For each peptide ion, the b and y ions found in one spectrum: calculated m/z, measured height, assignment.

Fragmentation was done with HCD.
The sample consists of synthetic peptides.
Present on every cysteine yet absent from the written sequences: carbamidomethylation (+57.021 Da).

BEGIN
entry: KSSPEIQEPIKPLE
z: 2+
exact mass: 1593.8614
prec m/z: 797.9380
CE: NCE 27
# Product m/z	Relative intensity	ion
1466.77	2.0	y13
1379.74	1.0	y12
1292.71	6.0	y11
1237.68	29.0	b11
1109.58	20.0	b10
1066.61	3.0	y9
996.50	2.0	b9
953.53	5.0	y8
899.45	26.0	b8
825.47	4.0	y7
770.40	8.0	b7
724.41	13.0	b13²⁺
696.43	16.0	y6
690.37	2.0	y12²⁺
667.87	8.0	b12²⁺
646.86	6.0	y11²⁺
642.35	10.0	b6
619.34	9.0	b11²⁺
555.30	1.0	b10²⁺
529.26	4.0	b5
498.75	1.0	b9²⁺
486.29	18.0	y4
450.23	1.0	b8²⁺
358.20	100.0	y3
303.17	8.0	b3
261.14	12.0	y2
216.13	4.0	b2
148.06	2.0	y1
END

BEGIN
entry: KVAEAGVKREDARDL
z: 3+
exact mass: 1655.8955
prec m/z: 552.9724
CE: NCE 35
# Product m/z	Relative intensity	ion
764.91	55.0	y14²⁺
715.37	100.0	y13²⁺
679.85	12.0	y12²⁺
615.33	16.0	y11²⁺
592.33	5.0	b11²⁺
589.29	1.0	y5
579.81	5.0	y10²⁺
474.27	21.0	y4
228.17	4.0	b2
END

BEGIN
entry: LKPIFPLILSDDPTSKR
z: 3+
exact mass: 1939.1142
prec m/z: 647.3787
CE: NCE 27
# Product m/z	Relative intensity	ion
1341.74	6.0	y12
1131.60	2.0	y10
1018.52	5.0	y9
905.43	6.0	y8
849.97	100.0	y15²⁺
818.40	2.0	y7
809.53	2.0	b7
801.45	3.0	y14²⁺
744.91	20.0	y13²⁺
703.37	3.0	y6
671.37	15.0	y12²⁺
588.35	7.0	y5
509.76	2.0	y9²⁺
352.19	1.0	y6²⁺
294.68	3.0	y5²⁺
242.19	21.0	b2
175.12	1.0	y1
END

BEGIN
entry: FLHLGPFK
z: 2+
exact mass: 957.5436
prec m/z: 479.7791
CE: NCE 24
# Product m/z	Relative intensity	ion
812.45	9.0	b7
811.48	5.0	y7
698.40	49.0	y6
665.38	1.0	b6
568.32	4.0	b5
561.34	26.0	y5
511.30	9.0	b4
448.26	25.0	y4
406.24	19.0	y7²⁺
398.22	27.0	b3
391.23	4.0	y3
349.70	100.0	y6²⁺
294.18	2.0	y2
261.16	11.0	b2
147.11	10.0	y1
END